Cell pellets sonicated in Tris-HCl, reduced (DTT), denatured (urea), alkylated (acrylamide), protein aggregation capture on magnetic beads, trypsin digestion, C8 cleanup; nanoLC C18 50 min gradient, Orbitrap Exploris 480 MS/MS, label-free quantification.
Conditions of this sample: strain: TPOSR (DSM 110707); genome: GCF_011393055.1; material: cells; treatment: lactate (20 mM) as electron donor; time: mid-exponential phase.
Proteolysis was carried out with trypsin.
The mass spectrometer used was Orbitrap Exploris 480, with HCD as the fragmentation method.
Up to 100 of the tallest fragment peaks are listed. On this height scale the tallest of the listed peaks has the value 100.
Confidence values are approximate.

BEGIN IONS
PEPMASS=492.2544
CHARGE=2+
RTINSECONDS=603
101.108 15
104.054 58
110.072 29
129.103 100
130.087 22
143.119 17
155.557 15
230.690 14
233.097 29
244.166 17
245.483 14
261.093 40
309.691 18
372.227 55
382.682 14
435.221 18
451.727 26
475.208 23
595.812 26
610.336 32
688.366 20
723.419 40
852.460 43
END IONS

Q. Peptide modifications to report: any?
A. No reportable modification.

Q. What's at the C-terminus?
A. Lysine, i.e. K.

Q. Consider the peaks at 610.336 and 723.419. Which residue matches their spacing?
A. Spacing 113.083 -> leucine or isoleucine (L/I), residue mass 113.084.

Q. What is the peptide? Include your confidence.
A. {"MEITHPQK": "almost certain"}

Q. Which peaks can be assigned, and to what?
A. Imm-K = 101.108; Imm-M = 104.054; Imm-H = 110.072; y1-H2O = 129.103; y1-NH3 = 130.087; a2 = 233.097; b2 = 261.093; y3 = 372.227; y5 = 610.336; y6 = 723.419; y7 = 852.460

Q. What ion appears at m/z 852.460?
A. m/z 852.460 = y7; the last 7 residues (EITHPQK), charge 1+.

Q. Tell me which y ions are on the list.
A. y3, y5, y6 and y7.

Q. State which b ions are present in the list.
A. b2.

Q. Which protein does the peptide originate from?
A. Uncharacterized protein (SAMN02745219_03439, A0A1M6MHG0, Desulfofundulus thermosubterraneus), residues 1 to 8.